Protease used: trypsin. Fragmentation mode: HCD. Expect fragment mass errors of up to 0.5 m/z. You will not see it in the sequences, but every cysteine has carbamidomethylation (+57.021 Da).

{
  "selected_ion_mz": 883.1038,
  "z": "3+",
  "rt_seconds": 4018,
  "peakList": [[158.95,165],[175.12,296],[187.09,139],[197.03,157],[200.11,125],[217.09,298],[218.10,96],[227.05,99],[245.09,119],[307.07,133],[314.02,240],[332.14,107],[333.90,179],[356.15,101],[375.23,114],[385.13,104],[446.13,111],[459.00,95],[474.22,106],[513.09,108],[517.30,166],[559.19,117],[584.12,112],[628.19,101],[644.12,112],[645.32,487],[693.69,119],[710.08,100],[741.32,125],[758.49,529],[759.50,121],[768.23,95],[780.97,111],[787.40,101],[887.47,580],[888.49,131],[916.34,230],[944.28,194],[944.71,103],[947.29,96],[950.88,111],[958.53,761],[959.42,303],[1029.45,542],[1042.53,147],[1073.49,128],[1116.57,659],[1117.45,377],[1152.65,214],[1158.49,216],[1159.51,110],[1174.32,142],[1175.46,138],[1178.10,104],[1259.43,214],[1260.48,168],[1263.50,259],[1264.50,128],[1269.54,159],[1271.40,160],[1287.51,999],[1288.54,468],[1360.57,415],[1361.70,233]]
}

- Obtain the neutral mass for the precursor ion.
  M = (m/z − 1.00728) × 3 = 2646.290 Da.

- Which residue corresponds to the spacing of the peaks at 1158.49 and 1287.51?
  The gap is 129.02, which matches glutamate (E), residue mass 129.04.

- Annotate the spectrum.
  {"y1": 175.12, "y3": 375.23, "y4": 446.13, "y5": 517.30, "y6": 645.32, "y7": 758.49, "y8": 887.47, "y9": 958.53, "y11": 1116.57, "y12": 1263.50, "y13": 1360.57, "y21^2+": 1152.65, "b10": 1158.49, "b11": 1287.51, "y2-17": 245.09, "b2-18": 197.03, "b11-18": 1269.54, "a2": 187.09, "b9 or y10": 1029.45, "y7 isotope": 759.50, "y8 isotope": 888.49, "y9 isotope": 959.42, "y11 isotope": 1117.45, "b10 isotope": 1159.51, "y12 isotope": 1264.50, "b11 isotope": 1288.54, "y13 isotope": 1361.70}

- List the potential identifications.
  {"LTESVNRDNEEPFSAAEIQAALSR": "near certain"}

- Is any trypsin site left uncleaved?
  Missed sites: 1, after R7.

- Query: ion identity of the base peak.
  m/z 1287.51 is labelled b11, which refers to the first 11 residues (LTESVNRDNEE), charge 1+.